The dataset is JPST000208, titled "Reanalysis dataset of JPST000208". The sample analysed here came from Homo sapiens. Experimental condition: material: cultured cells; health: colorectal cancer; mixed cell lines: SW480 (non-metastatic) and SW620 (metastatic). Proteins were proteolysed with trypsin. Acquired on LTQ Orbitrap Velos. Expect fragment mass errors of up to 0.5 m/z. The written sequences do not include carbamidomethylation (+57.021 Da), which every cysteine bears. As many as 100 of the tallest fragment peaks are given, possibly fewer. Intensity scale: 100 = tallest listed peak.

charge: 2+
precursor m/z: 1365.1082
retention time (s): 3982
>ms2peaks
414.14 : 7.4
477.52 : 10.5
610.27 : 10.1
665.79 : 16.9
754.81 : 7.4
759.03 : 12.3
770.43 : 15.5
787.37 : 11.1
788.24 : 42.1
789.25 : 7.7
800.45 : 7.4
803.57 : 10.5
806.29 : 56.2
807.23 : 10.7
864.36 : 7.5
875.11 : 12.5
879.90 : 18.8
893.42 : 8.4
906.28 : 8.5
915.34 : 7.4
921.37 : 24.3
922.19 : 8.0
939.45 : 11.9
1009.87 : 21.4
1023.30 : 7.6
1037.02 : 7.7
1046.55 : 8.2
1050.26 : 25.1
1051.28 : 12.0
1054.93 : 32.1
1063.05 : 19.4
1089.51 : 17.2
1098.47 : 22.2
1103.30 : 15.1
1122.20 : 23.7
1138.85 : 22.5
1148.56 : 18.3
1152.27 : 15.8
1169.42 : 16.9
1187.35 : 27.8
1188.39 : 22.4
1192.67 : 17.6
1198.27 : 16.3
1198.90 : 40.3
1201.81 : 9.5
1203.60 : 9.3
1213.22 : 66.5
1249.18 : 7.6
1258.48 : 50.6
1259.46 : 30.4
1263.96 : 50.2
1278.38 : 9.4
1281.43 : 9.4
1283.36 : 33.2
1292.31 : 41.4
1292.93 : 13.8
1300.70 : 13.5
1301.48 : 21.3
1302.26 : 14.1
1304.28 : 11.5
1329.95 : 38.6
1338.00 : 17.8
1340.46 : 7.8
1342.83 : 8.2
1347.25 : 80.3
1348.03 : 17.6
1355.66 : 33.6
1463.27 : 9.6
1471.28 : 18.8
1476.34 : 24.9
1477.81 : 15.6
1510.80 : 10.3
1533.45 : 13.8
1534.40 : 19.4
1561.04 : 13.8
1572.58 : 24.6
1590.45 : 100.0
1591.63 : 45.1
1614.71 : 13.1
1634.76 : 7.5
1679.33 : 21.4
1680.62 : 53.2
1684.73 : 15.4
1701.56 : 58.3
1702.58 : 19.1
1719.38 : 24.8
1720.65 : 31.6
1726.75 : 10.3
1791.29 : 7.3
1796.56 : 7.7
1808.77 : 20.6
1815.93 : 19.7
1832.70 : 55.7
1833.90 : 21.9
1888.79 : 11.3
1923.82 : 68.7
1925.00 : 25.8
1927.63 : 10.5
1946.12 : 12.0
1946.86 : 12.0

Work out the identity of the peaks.
y15 = 1590.45, b18 = 1923.82, b22++ = 1213.22, y7 = 806.29, y17 = 1832.70, y11 = 1258.48, y15 iso1 = 1591.63, y7-H2O = 788.24, y22++ = 1198.90, precursor-H2O++ = 1355.66, y19++ = 1054.93, y11 iso1 = 1259.46, y10 = 1187.35, b18 iso1 = 1925.00, y9 = 1050.26, y13 = 1476.34, y16 = 1719.38, y15-H2O = 1572.58, y8 = 921.37, y10 iso1 = 1188.39, y20++ = 1098.47, y17 iso1 = 1833.90, b17 = 1808.77, y10-H2O = 1169.42, y14 = 1533.45, y9 iso1 = 1051.28, y7 iso1 = 807.23, y18-H2O = 1927.63, y8 iso1 = 922.19, b13 = 1340.46

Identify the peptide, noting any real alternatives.
GFETVSYLLEGGSMAHEDFCGHTGK, very strong